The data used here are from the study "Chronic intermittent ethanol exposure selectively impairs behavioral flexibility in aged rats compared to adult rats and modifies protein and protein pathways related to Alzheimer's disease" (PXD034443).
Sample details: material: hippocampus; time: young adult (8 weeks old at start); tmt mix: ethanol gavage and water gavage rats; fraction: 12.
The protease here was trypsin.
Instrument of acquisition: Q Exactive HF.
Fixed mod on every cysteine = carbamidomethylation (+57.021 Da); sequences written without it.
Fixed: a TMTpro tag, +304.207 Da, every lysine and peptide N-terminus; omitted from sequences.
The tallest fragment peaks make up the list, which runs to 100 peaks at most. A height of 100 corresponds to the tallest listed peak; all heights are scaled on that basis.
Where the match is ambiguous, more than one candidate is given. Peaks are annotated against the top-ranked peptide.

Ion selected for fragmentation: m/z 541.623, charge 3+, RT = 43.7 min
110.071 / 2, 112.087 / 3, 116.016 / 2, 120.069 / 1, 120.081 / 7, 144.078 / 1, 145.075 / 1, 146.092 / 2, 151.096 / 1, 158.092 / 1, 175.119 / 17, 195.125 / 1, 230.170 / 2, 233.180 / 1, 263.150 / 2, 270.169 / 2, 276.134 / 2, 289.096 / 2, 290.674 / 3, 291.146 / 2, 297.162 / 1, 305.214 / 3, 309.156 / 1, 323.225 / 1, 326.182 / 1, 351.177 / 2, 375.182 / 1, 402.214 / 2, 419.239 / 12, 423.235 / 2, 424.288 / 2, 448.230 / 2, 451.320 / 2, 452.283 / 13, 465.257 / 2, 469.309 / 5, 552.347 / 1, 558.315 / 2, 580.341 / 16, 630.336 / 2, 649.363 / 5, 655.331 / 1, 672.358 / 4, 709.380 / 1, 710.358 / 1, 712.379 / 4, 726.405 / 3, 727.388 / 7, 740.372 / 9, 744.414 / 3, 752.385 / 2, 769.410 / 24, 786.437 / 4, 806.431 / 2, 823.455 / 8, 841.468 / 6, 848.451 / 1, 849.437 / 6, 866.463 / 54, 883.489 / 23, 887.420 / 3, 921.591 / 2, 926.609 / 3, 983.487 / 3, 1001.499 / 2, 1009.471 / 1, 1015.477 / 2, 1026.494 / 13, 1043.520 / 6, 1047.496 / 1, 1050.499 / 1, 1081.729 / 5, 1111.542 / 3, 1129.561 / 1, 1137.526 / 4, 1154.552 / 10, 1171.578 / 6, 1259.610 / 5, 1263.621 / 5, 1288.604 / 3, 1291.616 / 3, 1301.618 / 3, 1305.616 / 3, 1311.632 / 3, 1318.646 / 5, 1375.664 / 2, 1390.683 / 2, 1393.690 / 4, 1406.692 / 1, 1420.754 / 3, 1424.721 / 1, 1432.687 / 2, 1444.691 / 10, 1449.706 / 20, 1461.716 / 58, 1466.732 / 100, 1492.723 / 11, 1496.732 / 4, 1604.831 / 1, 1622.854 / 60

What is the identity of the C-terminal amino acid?
Arginine, symbol R.

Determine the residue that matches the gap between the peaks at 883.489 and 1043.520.
The two peaks differ by 160.031; this matches cysteine (C) with carbamidomethylation, residue mass 160.031.

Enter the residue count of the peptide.
Number of residues: 10.

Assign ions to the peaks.
precursor at 1622.85, y7-NH3 at 866.46, y6-NH3 at 769.41, y7 at 883.49, y1 at 175.12, b2 at 580.34, y8-NH3 at 1026.49, b1 at 452.28, y3 at 419.24, y9-NH3 at 1154.55, b3 at 740.37, imm. F at 120.08, y9 at 1171.58, y8 at 1043.52, y6 at 786.44, a3 at 712.38, y5-NH3 at 672.36, imm. R-NH3 at 112.09, whole tag at 305.21, y3-NH3 at 402.21, a1 at 424.29, internal PPNR at 465.26, y4-NH3 at 558.32, a2 at 552.35, internal PPNRPF at 709.38, internal PPN at 309.16, y1-NH3 at 158.09

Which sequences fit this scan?
  FQCPPNRPFR: very strong, 99%